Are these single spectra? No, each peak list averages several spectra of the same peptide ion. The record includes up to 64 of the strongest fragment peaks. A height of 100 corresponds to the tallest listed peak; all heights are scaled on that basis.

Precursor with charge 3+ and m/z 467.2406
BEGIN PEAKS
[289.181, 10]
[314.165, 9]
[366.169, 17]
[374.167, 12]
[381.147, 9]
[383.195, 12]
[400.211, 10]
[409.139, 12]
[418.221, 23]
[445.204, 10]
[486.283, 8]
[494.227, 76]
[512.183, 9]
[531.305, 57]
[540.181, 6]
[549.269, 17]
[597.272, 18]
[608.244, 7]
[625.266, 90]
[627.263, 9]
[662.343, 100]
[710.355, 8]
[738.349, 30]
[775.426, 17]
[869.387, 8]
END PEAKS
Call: IHDQMIMLEAAK
Chance of being right: 99%
Calculated mass: 1398.6999 Da | Explained intensity: 89% | Cleavages seen: 7 of 11
Explained peaks:
| m/z | ion |
|---|---|
| 662.343 | y6 |
| 625.266 | b5 |
| 494.227 | b4 |
| 531.305 | y5 |
| 738.349 | b6 |
| 418.221 | y4 |
| 597.272 | a5 |
| 775.426 | y7 |
| 366.169 | b3 |
| 374.167 | int MLE |
| 289.181 | y3 |
| 445.204 | int MLEA |
| 400.211 | y4-H2O |
| 512.183 | int HDQM |
| 314.165 | int LEA |
| 381.147 | int HDQ |
| 869.387 | b7 |
| 710.355 | a6 |
| 608.244 | b5-NH3 |

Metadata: Species: Zea mays. Fragmented using CID.